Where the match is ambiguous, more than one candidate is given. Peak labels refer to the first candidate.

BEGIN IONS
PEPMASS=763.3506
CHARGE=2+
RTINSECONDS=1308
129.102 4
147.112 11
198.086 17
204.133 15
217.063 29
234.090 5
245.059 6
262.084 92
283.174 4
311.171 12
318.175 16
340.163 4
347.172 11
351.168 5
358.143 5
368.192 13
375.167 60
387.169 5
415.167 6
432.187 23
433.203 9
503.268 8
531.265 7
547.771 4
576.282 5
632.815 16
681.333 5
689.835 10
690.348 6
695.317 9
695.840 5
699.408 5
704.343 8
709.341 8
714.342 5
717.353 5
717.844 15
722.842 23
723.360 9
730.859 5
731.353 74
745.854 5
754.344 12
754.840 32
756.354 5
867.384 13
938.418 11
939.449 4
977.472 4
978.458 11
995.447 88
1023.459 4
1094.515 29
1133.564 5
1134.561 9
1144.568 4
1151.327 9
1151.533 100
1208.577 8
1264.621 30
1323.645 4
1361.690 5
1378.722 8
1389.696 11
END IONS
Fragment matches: 129.102 is y1-H2O | 147.112 is y1 | 198.086 is b2-CH4SO | 204.133 is y2 | 234.090 is a2 | 245.059 is b2-NH3 | 262.084 is b2 | 311.171 is b3-CH4SO | 318.175 is y3 | 347.172 is a3 | 358.143 is b3-NH3 | 368.192 is b4-CH4SO | 375.167 is b3 | 415.167 is b4-NH3 | 432.187 is b4 | 433.203 is y4 | 531.265 is b5 | 547.771 is y10(2+) | 576.282 is y11(2+) | 632.815 is y12(2+) | 681.333 is y13-NH3(2+) | 689.835 is y13(2+) | 731.353 is parent-CH4SO(2+) | 754.344 is parent-H2O(2+) | 754.840 is parent-NH3(2+) | 867.384 is y7 | 938.418 is y8 | 995.447 is y9 | 1094.515 is y10 | 1151.533 is y11 | 1264.621 is y12
Leading candidate: M[Oxidation]NLGVGAYRDDNGK
ID confidence: good
Other possibilities: none in contention
Modified residues: oxidation on M1; Elemental formula: C62H100N20O23S; Calculated monoisotopic mass: 1524.6991 Da; Precursor mass error: -8.2 ppm; Intensity explained: 75%; Taxon: Homo sapiens; Observed mass: 1524.687 Da

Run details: Sample from Homo sapiens. Protease: trypsin. Fragmentation by HCD.